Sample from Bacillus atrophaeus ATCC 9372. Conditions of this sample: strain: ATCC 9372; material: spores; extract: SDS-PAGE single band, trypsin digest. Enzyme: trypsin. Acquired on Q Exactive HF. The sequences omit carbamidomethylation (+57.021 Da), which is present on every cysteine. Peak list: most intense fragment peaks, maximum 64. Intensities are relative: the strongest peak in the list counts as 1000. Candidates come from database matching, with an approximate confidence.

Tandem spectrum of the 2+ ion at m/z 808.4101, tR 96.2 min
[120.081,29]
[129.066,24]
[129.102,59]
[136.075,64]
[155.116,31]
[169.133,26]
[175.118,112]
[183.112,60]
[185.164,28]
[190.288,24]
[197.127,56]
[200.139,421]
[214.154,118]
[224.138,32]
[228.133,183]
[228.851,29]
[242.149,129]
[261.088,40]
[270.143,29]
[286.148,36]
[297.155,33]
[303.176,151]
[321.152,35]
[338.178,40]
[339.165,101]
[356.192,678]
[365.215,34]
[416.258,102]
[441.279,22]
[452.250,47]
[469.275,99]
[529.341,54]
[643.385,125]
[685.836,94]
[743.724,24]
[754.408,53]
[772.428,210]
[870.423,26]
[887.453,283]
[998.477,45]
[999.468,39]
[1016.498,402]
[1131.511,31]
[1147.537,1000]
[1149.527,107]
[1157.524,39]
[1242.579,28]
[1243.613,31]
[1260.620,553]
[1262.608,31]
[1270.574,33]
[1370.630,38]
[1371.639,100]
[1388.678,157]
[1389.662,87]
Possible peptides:
1. NLQIMEDENLIQR (99%)
Modified residues: none | Calculated mass: 1614.8036 Da | Mass error: +1.3 ppm | Share of listed intensity explained: 83% | Cleavages seen: 11 of 12 | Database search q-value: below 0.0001 | Species: Bacillus atrophaeus | Order not fixed by the main ion series: N1-L2
Assignments:
[120.081,29] "none"
[129.066,24] "none"
[129.102,59] "none"
[136.075,64] "none"
[155.116,31] "none"
[169.133,26] "none"
[175.118,112] "y1"
[183.112,60] "none"
[185.164,28] "none"
[190.288,24] "none"
[197.127,56] "none"
[200.139,421] "a2"
[214.154,118] "int. LQ-28"
[224.138,32] "none"
[228.133,183] "b2"
[228.851,29] "none"
[242.149,129] "int. LQ"
[261.088,40] "int. ME"
[270.143,29] "none"
[286.148,36] "y2-17"
[297.155,33] "none"
[303.176,151] "y2"
[321.152,35] "none"
[338.178,40] "b3-18"
[339.165,101] "b3-17"
[356.192,678] "b3"
[365.215,34] "none"
[416.258,102] "y3"
[441.279,22] "a4"
[452.250,47] "b4-17"
[469.275,99] "b4"
[529.341,54] "y4"
[643.385,125] "y5"
[685.836,94] "y11-18^2"
[743.724,24] "none"
[754.408,53] "none"
[772.428,210] "y6"
[870.423,26] "y7-17"
[887.453,283] "y7"
[998.477,45] "y8-18"
[999.468,39] "y8-17"
[1016.498,402] "y8"
[1131.511,31] "none"
[1147.537,1000] "y9"
[1149.527,107] "none"
[1157.524,39] "none"
[1242.579,28] "none"
[1243.613,31] "none"
[1260.620,553] "y10"
[1262.608,31] "none"
[1270.574,33] "none"
[1370.630,38] "none"
[1371.639,100] "y11-17"
[1388.678,157] "y11"
[1389.662,87] "none"